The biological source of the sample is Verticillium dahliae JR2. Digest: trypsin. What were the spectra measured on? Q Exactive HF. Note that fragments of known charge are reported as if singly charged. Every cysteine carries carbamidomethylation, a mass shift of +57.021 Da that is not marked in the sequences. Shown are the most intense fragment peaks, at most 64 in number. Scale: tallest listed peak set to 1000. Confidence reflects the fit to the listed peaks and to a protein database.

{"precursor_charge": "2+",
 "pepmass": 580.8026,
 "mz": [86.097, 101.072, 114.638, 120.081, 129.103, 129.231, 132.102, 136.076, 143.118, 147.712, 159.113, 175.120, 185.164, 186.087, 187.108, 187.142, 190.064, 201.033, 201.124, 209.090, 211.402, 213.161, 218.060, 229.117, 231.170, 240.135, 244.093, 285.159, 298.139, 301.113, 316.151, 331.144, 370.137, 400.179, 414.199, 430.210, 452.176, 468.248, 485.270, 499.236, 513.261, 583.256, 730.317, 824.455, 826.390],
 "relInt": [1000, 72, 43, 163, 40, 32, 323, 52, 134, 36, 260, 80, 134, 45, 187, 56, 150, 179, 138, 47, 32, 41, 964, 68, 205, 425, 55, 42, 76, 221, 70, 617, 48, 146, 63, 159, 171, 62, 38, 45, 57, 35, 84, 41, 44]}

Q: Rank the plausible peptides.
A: GCIVGQDLSVL
Confidence: 0.99

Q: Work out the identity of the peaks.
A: 86.097 [L/I immonium], 101.072 [Q immonium], 132.102 [y1], 159.113 [int. SV-CO], 186.087 [int. GQ], 187.108 [int. SV], 190.064 [a2], 201.124 [int. LS], 213.161 [y2-H2O], 218.060 [b2], 229.117 [int. DL], 231.170 [y2], 244.093 [int. QD], 298.139 [int. DLS-H2O], 301.113 [int. GQD], 316.151 [int. DLS], 331.144 [b3], 414.199 [int. GQDL], 430.210 [b4], 730.317 [b7]